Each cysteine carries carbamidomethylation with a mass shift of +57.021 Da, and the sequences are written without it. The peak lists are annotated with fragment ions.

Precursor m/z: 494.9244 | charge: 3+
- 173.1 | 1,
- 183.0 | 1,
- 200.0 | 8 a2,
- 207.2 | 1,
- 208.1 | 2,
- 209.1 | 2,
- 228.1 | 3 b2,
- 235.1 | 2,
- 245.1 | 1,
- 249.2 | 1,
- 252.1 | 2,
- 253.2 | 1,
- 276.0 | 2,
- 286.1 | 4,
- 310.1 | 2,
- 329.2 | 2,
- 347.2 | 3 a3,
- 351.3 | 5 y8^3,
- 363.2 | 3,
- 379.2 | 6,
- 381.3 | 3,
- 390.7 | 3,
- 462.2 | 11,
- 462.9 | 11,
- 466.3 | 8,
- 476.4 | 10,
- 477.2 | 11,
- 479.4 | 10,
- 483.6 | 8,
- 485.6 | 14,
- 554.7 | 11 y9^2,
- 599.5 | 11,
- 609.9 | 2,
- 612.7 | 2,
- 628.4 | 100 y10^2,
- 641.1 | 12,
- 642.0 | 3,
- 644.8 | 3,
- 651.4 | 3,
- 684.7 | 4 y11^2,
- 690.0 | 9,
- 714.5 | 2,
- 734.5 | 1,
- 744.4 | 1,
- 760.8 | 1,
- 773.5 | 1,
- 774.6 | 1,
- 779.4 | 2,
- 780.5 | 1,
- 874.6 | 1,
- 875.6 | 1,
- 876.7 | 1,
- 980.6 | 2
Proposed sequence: NIFGLIDRYDEK
Posterior probability: 95%
Modified residues: none
Monoisotopic mass: 1481.7514 Da
Precursor mass error: -0.0 ppm
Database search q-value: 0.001
Source protein: Cell shape-determining protein MreC (mreC, A0A0H3KD55)
Location: 184-195
Species: Staphylococcus aureus
Stretches of unproven order: L5-K12

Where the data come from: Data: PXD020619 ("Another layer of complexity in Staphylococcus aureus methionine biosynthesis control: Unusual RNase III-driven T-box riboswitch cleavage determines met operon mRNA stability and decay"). Sample source (organism): Staphylococcus aureus subsp. aureus str. Newman. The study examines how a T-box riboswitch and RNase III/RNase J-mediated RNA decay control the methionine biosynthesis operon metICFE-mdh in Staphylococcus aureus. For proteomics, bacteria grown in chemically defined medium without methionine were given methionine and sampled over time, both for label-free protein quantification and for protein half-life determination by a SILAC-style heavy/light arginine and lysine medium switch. The sample: strain: Newman; material: cells; medium: chemically defined medium without methionine; treatment: methionine addition after methionine deprivation; dose: 10 mM methionine. Proteolysis: trypsin. The fragment scans are low resolution (about ±0.5 m/z).